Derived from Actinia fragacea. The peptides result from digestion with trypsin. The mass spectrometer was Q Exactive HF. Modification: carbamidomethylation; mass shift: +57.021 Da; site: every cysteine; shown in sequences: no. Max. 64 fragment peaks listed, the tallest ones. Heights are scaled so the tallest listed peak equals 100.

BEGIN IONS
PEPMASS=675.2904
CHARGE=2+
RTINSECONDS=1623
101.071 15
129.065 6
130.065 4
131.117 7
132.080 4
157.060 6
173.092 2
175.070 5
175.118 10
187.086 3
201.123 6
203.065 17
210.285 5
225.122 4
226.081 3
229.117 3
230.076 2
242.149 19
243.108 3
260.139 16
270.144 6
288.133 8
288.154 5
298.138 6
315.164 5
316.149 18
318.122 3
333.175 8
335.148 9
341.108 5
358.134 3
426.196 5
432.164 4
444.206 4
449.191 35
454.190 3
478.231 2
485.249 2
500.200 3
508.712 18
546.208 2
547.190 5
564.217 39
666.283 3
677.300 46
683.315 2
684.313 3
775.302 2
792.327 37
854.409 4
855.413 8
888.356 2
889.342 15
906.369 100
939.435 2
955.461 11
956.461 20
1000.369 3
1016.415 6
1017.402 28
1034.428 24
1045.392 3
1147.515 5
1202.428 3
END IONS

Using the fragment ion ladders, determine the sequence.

A precursor at m/z 675.2904 with charge 2+ means a neutral mass of 1348.566 Da.

y ladder from the C-terminus, baseline water + proton = 19.018:
y1 175.118: +156.100 = R
y2 335.148: +160.030 = C(+57.02)
y3 449.191: +114.043 = N
y4 564.217: +115.026 = D
y5 677.300: +113.083 = L/I
y6 792.327: +115.027 = D
y7 906.369: +114.042 = N
y8 1034.428: +128.059 = Q
y9 1147.515: +113.087 = L/I
Last y ion to MH+: 202.06 = tentatively A + M, or D + S, order unknown

For the b series, read from the N-terminus and start from a proton (1.007):
b2 203.065: +202.058 = tentatively A + M, or D + S, order unknown
b3 316.149: +113.084 = L/I
b4 444.206: +128.057 = Q

Combined: [gap 202.058]LQNDLDNCR. These steps give only the mass of each gap. I and L are not distinguished.

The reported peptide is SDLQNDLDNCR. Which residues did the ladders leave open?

202.058 = SD (calculated 202.059)
The peptide's calculated mass is 1348.568 Da.

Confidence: 99%
Assignments: 101.071: Q immonium, 175.070: a2, 175.118: y1, 201.123: int DL-CO, 203.065: b2, 229.117: int DL, 230.076: int ND, 242.149: int LQ, 243.108: int QN, 288.154: a3, 298.138: b3-H2O, 316.149: b3, 318.122: y2-NH3, 335.148: y2, 358.134: int QND, 426.196: b4-H2O, 432.164: y3-NH3, 444.206: b4, 449.191: y3, 508.712: y8-H2O(2+), 546.208: y4-H2O, 547.190: y4-NH3, 564.217: y4, 666.283: p-H2O(2+), 677.300: y5, 775.302: y6-NH3, 792.327: y6, 888.356: y7-H2O, 889.342: y7-NH3, 906.369: y7, 1016.415: y8-H2O, 1017.402: y8-NH3, 1034.428: y8, 1147.515: y9